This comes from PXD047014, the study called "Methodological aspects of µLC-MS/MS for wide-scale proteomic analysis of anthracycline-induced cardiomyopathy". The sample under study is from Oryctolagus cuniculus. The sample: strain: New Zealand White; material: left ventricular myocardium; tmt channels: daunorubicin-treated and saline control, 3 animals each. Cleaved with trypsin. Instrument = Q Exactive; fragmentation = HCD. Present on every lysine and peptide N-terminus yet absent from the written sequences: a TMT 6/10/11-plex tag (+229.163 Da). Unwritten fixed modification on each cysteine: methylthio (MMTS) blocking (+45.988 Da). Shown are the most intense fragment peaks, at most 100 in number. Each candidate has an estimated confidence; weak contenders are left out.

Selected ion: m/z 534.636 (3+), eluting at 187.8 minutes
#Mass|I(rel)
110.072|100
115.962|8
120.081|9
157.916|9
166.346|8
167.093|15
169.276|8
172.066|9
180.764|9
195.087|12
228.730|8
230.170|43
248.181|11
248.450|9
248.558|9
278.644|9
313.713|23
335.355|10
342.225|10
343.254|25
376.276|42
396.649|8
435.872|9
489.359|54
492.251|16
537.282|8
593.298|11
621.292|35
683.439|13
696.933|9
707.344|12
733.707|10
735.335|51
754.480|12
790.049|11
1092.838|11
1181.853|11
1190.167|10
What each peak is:
ion	m/z
H immonium	110.072
internal GH-CO	167.093
internal GH	195.087
tag ion	230.170
y3++	313.713
y4++	342.225
b1	343.254
y1	376.276
y2	489.359
b2	492.251
a3	593.298
b3	621.292
y4	683.439
a4	707.344
b4	735.335
y5	754.480
Match: LCENIAGHLK [almost certain]
Calculated monoisotopic mass: 1600.8835 Da
Matched intensity: 70%